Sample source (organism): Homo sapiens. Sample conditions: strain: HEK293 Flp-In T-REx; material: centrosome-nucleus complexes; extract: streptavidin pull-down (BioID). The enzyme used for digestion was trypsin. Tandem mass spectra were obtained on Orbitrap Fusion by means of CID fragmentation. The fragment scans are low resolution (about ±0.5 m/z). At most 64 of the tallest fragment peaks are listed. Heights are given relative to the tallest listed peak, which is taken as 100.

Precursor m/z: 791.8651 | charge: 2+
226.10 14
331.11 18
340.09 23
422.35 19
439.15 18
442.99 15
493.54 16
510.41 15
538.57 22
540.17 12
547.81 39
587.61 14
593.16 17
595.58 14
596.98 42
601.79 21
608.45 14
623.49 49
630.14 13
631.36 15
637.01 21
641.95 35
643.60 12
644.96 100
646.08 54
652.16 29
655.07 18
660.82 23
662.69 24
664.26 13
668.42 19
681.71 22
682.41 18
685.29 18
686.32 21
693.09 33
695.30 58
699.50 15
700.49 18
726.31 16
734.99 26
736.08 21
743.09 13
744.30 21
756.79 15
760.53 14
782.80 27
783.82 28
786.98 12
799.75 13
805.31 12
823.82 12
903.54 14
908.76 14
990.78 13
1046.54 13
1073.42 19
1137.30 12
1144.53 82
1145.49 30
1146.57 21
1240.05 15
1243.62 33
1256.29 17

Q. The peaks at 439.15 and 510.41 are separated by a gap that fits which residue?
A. gap=71.26; residue=alanine (A); residue mass=71.04

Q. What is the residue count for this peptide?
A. Residues: 14.

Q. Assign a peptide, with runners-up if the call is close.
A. NPQVASTWNEVNSH
Match confidence: firm, 99%

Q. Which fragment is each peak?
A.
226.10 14 ?
331.11 18 ?
340.09 23 b3
422.35 19 ?
439.15 18 b4
442.99 15 ?
493.54 16 ?
510.41 15 b5
538.57 22 ?
540.17 12 ?
547.81 39 ?
587.61 14 ?
593.16 17 ?
595.58 14 ?
596.98 42 ?
601.79 21 ?
608.45 14 ?
623.49 49 ?
630.14 13 ?
631.36 15 ?
637.01 21 ?
641.95 35 ?
643.60 12 ?
644.96 100 ?
646.08 54 ?
652.16 29 ?
655.07 18 ?
660.82 23 ?
662.69 24 ?
664.26 13 ?
668.42 19 ?
681.71 22 ?
682.41 18 ?
685.29 18 ?
686.32 21 y12++
693.09 33 ?
695.30 58 ?
699.50 15 y6
700.49 18 ?
726.31 16 ?
734.99 26 y13++
736.08 21 ?
743.09 13 ?
744.30 21 ?
756.79 15 ?
760.53 14 ?
782.80 27 prec-H2O++
783.82 28 ?
786.98 12 ?
799.75 13 ?
805.31 12 ?
823.82 12 ?
903.54 14 ?
908.76 14 ?
990.78 13 ?
1046.54 13 ?
1073.42 19 y9
1137.30 12 ?
1144.53 82 y10
1145.49 30 y10 isotope
1146.57 21 ?
1240.05 15 ?
1243.62 33 y11
1256.29 17 ?

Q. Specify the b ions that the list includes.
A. b3, b4 and b5.

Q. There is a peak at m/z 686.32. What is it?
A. At m/z 686.32 the ion is y12++, which denotes the last 12 residues (QVASTWNEVNSH), charge 2+.

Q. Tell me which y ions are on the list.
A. y6, y9, y10, y11, y12 and y13.